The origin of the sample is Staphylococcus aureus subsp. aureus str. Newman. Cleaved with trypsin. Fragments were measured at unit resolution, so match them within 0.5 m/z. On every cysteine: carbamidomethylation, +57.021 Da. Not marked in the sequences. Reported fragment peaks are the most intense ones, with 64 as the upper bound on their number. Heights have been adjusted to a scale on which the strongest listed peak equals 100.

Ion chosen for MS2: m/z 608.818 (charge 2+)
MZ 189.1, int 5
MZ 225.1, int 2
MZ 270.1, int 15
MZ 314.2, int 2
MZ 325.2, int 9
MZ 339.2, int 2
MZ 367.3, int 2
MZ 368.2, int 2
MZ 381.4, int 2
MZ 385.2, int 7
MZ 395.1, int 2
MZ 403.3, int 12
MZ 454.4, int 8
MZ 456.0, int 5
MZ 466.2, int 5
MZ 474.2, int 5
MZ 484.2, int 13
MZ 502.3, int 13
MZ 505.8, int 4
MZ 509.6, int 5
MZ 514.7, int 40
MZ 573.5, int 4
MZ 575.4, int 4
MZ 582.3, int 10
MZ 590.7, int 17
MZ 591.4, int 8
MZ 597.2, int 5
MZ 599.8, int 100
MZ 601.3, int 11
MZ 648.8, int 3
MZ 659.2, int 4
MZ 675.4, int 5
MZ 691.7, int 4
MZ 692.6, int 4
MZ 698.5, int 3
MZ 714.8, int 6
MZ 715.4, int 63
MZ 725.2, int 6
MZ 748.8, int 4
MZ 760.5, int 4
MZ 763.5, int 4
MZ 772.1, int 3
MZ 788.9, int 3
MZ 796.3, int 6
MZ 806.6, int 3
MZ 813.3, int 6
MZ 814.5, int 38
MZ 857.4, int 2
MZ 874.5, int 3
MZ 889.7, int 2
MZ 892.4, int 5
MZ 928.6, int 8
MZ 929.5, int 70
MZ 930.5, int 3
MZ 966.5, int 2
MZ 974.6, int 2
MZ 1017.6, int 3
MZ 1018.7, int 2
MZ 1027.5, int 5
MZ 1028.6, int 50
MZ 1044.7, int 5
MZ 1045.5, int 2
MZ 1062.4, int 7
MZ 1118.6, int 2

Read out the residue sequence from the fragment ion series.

Precursor: m/z 608.818; charge: 2+; neutral mass: 1215.621 Da.

Start at 19.018 (water plus a proton) and follow the y series from the C-terminus:
y? 325.2: +306.2 = a gap of unknown composition
y? 454.4: +129.2 = E
y? 601.3: +146.9 = F
y? 715.4: +114.1 = N
y? 814.5: +99.1 = V
y? 929.5: +115.0 = D
y? 1028.6: +99.1 = V
Delta mass, final y ion to intact peptide (MH+): 188.0 = possibly G + M, or S + T

Take a proton (1.007) as the start and read the b series from the N-terminus:
b2 189.1: +188.1 = possibly G + M, or S + T
b4 403.3: +214.2 = possibly D + V, or L/I + T
b5 502.3: +99.0 = V
b7 763.5: +261.2 = possibly C(+57.02) + T, or F + N, or M(+15.99) + N
b8 892.4: +128.9 = E
b10 1062.4: +170.0 = possibly A + V, or G + L/I
(MH+ - H2O) less the final b ion: 136.2 = a gap of unknown composition

Combined: [gap 188.1]VDVNFE[gap 170.0][gap 136.2]. These steps give only the mass of each gap.

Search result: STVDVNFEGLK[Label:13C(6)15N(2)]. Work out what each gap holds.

188.1 = ST (calculated 188.080)
170.0 = GL (calculated 170.106)
136.2 = K[Label:13C(6)15N(2)] (calculated 136.109)
Whole peptide: calculated 1215.623 Da, measured 1215.621.

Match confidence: 99%
Explained peaks: b2+ = 189.1, b3-H2O+ = 270.1, y3+ = 325.2, b4-H2O+ = 385.2, b4+ = 403.3, y4+ = 454.4, a5+ = 474.2, b5-H2O+ = 484.2, b5+ = 502.3, y9++ = 514.7, precursor-H2O++ = 599.8, y5+ = 601.3, y6+ = 715.4, b7+ = 763.5, y7+ = 814.5, b8-H2O+ = 874.5, b8+ = 892.4, y8+ = 929.5, y8+ isotope = 930.5, y9+ = 1028.6, b10+ = 1062.4